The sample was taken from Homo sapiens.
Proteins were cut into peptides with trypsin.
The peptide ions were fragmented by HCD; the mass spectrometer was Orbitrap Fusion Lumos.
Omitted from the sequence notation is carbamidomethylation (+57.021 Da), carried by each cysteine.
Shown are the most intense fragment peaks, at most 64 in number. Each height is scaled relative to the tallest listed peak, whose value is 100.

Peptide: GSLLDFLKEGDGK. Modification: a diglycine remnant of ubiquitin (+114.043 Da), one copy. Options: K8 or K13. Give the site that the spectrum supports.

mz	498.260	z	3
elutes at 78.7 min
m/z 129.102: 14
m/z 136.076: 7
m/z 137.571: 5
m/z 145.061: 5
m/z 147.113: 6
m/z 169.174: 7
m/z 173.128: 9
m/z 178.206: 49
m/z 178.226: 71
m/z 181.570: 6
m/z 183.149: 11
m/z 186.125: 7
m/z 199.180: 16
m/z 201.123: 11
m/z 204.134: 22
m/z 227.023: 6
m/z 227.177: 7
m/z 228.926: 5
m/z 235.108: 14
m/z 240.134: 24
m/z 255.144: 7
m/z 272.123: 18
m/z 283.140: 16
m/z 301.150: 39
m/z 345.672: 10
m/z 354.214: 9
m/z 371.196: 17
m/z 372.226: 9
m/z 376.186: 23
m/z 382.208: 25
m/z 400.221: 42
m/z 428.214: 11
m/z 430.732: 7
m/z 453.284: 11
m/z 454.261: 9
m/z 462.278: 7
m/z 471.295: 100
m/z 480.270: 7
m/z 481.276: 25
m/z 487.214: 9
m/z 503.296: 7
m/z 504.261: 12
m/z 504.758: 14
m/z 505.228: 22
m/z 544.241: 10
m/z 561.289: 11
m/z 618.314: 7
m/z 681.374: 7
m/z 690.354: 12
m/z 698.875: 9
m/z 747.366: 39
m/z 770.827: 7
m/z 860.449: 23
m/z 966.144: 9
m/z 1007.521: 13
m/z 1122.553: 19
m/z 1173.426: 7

K8 bears the modification, and the peptide is GSLLDFLK[GG]EGDGK. Ion(s) y2 at 204.134, y4 at 376.186 and y5 at 505.228: match for K8, no match for K13.

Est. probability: 99%
Fragment annotation: y1-18 = 129.102, b2 = 145.061, y1 = 147.113, y2-18 = 186.125, y2 = 204.134, b3-18 = 240.134, y3-18 = 301.150, y4 = 376.186, y7^2+ = 430.732, y5-18 = 487.214, FLK[GG] internal = 503.296, y8^2+ = 504.261, y5 = 505.228, K[GG]EGD internal = 544.241, y10^2+ = 618.314, y6 = 747.366, y7 = 860.449, y8 = 1007.521, y9 = 1122.553